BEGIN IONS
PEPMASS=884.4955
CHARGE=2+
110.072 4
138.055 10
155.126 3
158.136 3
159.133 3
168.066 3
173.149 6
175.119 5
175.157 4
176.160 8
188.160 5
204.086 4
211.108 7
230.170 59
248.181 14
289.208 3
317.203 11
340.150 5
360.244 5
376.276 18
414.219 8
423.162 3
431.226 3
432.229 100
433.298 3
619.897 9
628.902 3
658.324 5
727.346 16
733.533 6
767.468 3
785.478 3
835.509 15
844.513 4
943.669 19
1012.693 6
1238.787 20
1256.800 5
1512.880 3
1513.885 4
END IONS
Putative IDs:
- (tmt)-SDPES(ph)PIK(tmt)K(tmt) [near certain, 99%]
PTMs: a TMT 6/10/11-plex tag on the N-terminus, phosphorylation on S5, a TMT 6/10/11-plex tag on K8 and a TMT 6/10/11-plex tag on K9; Monoisotopic mass: 1766.9788 Da; Precursor error: -1.3 ppm; Cleavages seen: 6 of 8; Source protein: EH domain-binding protein 1 (EHBP1, Q8NDI1); Residues: 747-755; Organism: Homo sapiens
Matched peaks:
  230.170 whole tag
  289.208 a1
  317.203 b1
  376.276 y1
  414.219 b2-H2O
  432.229 b2
  619.897 y7-H3PO4++
  658.324 b4
  727.346 b5-H3PO4
  733.533 y2
  835.509 parent-H3PO4++
  943.669 y4
  1012.693 y5-H3PO4
  1238.787 y7-H3PO4

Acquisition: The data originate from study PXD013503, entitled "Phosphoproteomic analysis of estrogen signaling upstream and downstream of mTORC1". Species sampled: Homo sapiens. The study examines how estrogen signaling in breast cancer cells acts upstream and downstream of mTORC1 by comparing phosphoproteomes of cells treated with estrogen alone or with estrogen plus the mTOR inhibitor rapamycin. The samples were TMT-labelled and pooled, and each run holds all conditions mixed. The sample: strain: MCF-7; material: cells; mixed conditions: estrogen; estrogen plus rapamycin. Instrument: Q Exactive.